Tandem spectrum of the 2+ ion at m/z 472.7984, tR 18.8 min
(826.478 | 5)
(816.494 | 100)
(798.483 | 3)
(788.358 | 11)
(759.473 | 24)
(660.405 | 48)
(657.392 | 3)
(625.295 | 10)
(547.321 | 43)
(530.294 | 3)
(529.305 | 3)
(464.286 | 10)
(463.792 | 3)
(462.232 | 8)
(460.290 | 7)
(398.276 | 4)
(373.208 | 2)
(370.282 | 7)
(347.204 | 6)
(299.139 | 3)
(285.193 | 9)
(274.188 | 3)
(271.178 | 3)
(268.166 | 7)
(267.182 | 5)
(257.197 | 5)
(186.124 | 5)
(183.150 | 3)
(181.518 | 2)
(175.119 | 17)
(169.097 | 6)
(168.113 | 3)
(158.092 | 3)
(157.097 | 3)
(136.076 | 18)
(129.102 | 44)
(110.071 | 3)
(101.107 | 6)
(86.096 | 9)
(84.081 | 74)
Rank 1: KGVISTAIR
Estimated probability: 99%
PTMs: none; Calculated mass: 943.5815 Da; Precursor mass error: +0.8 ppm; Bond coverage: 7 of 8; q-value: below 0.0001; From protein: Uncharacterized protein (TGME49_255160, S8F0C2); Taxon: Toxoplasma gondii; Precursor neutral mass: 943.582 Da; Order not fixed by the main ion series: T6-A7
Peak assignments: imm. K-NH3 = 84.081, imm. L/I = 86.096, a1 = 101.107, y1-NH3 = 158.092, b2-H2O = 168.113, b2-NH3 = 169.097, y1 = 175.119, b2 = 186.124, a3 = 257.197, b3-H2O = 267.182, b3-NH3 = 268.166, y2-NH3 = 271.178, b3 = 285.193, a4 = 370.282, int(ISTA) = 373.208, b4 = 398.276, y4 = 460.290, parent-H2O++ = 463.792, parent-NH3++ = 464.286, y5-H2O = 529.305, y5-NH3 = 530.294, y5 = 547.321, b7 = 657.392, y6 = 660.405, y7 = 759.473, y8-H2O = 798.483, y8 = 816.494
Likely co-fragmented peptide: GVYYDTAR/2 at m/z 472.73, with b2 = 157.097, y3 = 347.204, y4 = 462.232, y5 = 625.295, y6 = 788.358

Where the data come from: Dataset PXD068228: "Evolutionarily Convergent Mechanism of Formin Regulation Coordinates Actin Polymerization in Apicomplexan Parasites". The analysed material came from Toxoplasma gondii ME49. Bead-bound proteins boiled in reducing buffer, partly separated on 12% Bis-Tris gel, Coomassie-stained, excised, reduced, alkylated, trypsin-digested in gel; 2 h C18 nanoLC on Orbitrap Eclipse, data-dependent HCD MS2. The sample was digested using trypsin. Mass spectrometer: Orbitrap Eclipse.